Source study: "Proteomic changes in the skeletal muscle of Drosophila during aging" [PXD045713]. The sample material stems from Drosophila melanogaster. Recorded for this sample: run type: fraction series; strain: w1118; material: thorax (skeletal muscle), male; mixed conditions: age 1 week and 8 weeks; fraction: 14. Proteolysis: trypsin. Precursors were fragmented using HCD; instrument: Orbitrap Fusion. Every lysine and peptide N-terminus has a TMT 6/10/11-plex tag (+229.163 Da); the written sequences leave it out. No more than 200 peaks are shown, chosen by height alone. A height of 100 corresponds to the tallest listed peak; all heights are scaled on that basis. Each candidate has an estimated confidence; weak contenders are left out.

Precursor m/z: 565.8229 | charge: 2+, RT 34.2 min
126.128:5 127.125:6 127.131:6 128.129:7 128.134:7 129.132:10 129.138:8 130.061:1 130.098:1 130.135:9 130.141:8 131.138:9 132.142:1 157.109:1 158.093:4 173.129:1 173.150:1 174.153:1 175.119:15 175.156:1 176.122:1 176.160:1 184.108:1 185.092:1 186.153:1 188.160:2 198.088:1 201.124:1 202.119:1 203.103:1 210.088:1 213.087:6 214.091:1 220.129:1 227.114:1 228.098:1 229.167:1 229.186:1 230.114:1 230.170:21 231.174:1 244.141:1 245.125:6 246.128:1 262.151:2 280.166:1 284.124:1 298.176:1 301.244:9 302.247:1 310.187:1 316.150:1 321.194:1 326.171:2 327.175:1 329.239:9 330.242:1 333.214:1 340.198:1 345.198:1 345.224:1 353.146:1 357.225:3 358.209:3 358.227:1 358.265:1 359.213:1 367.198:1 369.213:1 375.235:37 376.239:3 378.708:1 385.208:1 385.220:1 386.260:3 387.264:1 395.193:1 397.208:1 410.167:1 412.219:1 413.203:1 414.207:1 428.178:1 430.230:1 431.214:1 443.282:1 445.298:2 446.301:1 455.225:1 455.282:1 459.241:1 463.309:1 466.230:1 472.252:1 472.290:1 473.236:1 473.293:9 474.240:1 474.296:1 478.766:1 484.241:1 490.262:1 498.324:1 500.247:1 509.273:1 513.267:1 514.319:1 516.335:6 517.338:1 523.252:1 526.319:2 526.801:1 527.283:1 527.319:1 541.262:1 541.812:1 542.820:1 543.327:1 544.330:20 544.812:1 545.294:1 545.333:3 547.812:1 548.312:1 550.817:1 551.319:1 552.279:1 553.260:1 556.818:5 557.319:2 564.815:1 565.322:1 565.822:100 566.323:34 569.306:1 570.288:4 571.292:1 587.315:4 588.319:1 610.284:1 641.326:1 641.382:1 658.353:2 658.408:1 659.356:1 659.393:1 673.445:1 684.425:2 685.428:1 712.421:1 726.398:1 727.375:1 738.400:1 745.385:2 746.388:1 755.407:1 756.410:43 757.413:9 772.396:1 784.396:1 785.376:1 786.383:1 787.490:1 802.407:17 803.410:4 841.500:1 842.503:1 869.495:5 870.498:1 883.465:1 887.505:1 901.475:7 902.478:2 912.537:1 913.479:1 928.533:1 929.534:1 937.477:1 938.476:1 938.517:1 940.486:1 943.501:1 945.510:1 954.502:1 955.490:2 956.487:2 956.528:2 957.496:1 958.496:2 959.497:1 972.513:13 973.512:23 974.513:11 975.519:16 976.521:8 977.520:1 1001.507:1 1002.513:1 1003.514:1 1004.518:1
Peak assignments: {"175.12": "y1 +R", "262.15": "y2 +S", "375.24": "y3 +L", "490.26": "y4 +D", "587.32": "y5 +P", "658.35": "y6 +A", "745.39": "y7 +S", "802.41": "y8 +G", "329.24": "b1 +V", "386.26": "b2 +G", "473.29": "b3 +S", "544.33": "b4 +A", "641.38": "b5 +P", "756.41": "b6 +D", "869.50": "b7 +L", "956.53": "b8 +S", "157.11": "y1-H2O", "158.09": "y1-NH3", "244.14": "y2-H2O", "245.13": "y2-NH3", "357.23": "y3-H2O", "358.21": "y3-NH3", "472.25": "y4-H2O", "473.24": "y4-NH3", "569.31": "y5-H2O", "570.29": "y5-NH3", "641.33": "y6-NH3", "727.38": "y7-H2O", "784.40": "y8-H2O", "785.38": "y8-NH3", "455.28": "b3-H2O", "526.32": "b4-H2O", "738.40": "b6-H2O", "938.52": "b8-H2O", "301.24": "a1", "358.27": "a2", "445.30": "a3", "516.34": "a4", "841.50": "a7", "928.53": "a8", "556.82": "precursor-H2O(2+)", "565.82": "precursor(2+)", "173.13": "internal LS-CO", "185.09": "internal PD-CO", "201.12": "internal LS", "213.09": "internal PD", "284.12": "internal APD", "316.15": "internal DLS", "326.17": "internal PDL", "397.21": "internal APDL", "413.20": "internal PDLS", "230.17": "intact tag", "126.13": "reporter ion", "127.13": "reporter ion", "127.13": "reporter ion", "128.13": "reporter ion", "128.13": "reporter ion", "129.13": "reporter ion", "129.14": "reporter ion", "130.14": "reporter ion", "130.14": "reporter ion", "131.14": "reporter ion", "132.14": "reporter ion iso1", "176.12": "y1 iso1", "214.09": "internal PD iso1", "231.17": "intact tag iso1", "246.13": "y2-NH3 iso1", "302.25": "a1 iso1", "327.18": "internal PDL iso1", "330.24": "b1 iso1", "358.23": "y3-H2O iso1", "359.21": "y3-NH3 iso1", "376.24": "y3 iso1", "387.26": "b2 iso1", "414.21": "internal PDLS iso1", "446.30": "a3 iso1", "474.24": "y4-NH3 iso1", "474.30": "b3 iso1", "517.34": "a4 iso1", "527.32": "b4-H2O iso1", "545.33": "b4 iso1", "557.32": "precursor-H2O(2+) iso1", "566.32": "precursor(2+) iso1", "571.29": "y5-NH3 iso1", "588.32": "y5 iso1", "659.36": "y6 iso1", "746.39": "y7 iso1", "757.41": "b6 iso1", "786.38": "y8-NH3 iso1", "803.41": "y8 iso1", "842.50": "a7 iso1", "870.50": "b7 iso1", "929.53": "a8 iso1"}
Putative peptide: VGSAPDLSR
Estimated confidence: 99%
Modified residues: only the fixed ones; Elemental formula: C45[13C]4H84N13[15N]O16; Calculated mass: 1129.6294 Da; Mass error: +1.6 ppm; Matched intensity: 80%; Cleavages seen: 8 of 8; Neutral mass: 1129.631 Da